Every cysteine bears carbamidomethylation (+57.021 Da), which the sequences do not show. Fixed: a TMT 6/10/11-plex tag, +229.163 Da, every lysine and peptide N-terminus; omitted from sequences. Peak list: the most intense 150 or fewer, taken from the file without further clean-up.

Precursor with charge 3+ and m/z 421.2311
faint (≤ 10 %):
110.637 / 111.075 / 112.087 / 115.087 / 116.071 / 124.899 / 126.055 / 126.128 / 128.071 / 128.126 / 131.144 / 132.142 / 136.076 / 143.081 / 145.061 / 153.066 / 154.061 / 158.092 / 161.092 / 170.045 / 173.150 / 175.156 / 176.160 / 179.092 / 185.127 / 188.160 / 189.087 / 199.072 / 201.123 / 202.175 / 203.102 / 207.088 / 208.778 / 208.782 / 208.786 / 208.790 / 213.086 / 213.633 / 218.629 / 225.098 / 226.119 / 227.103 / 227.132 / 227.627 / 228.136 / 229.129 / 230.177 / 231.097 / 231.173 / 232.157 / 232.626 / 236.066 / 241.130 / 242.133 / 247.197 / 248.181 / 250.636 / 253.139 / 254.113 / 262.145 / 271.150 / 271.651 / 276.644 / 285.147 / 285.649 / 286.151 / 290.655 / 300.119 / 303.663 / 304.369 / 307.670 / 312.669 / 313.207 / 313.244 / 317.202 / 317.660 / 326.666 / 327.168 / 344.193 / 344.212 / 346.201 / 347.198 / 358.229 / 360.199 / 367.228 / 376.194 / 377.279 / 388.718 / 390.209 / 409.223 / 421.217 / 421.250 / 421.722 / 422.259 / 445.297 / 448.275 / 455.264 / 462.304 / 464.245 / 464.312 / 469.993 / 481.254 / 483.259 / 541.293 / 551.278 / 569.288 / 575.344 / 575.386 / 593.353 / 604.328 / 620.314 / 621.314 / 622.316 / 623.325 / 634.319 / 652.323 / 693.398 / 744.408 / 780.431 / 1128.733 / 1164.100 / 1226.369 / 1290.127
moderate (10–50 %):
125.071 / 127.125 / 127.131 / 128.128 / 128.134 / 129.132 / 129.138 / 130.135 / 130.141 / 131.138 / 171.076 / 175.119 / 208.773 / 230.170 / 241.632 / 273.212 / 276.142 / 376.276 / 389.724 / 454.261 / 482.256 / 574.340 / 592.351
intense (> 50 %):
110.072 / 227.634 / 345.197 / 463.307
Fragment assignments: 376.28 is y1 +K, 463.31 is y2 +S, 232.16 is y2 2+, 592.35 is y3 +E, 693.40 is y4 +T, 780.43 is y5 +S, 345.20 is b1 +D, 482.26 is b2 +H, 241.63 is b2 2+, 569.29 is b3 +S, 285.15 is b3 2+, 445.30 is y2-H2O, 574.34 is y3-H2O, 464.25 is b2-H2O, 232.63 is b2-H2O 2+, 551.28 is b3-H2O, 276.14 is b3-H2O 2+, 652.32 is b4-H2O, 326.67 is b4-H2O 2+, 317.20 is a1, 454.26 is a2, 541.29 is a3, 161.09 is internal ST-CO, 171.08 is internal ST-H2O, 189.09 is internal ST, 203.10 is internal TE-CO, 207.09 is internal HS-H2O, 213.09 is internal TE-H2O, 225.10 is internal HS, 231.10 is internal TE, 110.07 is immonium H, 230.17 is tag ion, 126.13 is reporter ion, 127.13 is reporter ion, 127.13 is reporter ion, 128.13 is reporter ion, 128.13 is reporter ion, 128.13 is reporter ion, 129.13 is reporter ion, 129.14 is reporter ion, 130.14 is reporter ion, 130.14 is reporter ion, 131.14 is reporter ion, 131.14 is reporter ion, 111.08 is immonium H M+1, 132.14 is reporter ion M+1, 231.17 is tag ion M+1, 242.13 is b2 2+ M+1, 276.64 is b3-H2O 2+ M+1, 285.65 is b3 2+ M+1, 327.17 is b4-H2O 2+ M+1, 346.20 is b1 M+1, 377.28 is y1 M+1, 455.26 is a2 M+1, 464.31 is y2 M+1, 483.26 is b2 M+1, 575.34 is y3-H2O M+1, 593.35 is y3 M+1
Assignment: DHSTESK (confidence 99%)
PTMs: only the fixed ones
Elemental formula: C47[13C]8H90N12[15N]2O19
Calculated monoisotopic mass: 1260.6716 Da
Precursor error: -0.1 ppm
Bond coverage: 6 of 6
Protein: LIM domain and actin-binding protein 1 (LIMA1, Q9UHB6)
Position in protein: 153-159

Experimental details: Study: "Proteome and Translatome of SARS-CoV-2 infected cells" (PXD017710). The sample was taken from Homo sapiens. Conditions of this sample: run type: fraction series; material: cells; fraction: 3. The digest was prepared with trypsin. Precursors were fragmented using HCD; instrument: Q Exactive HF.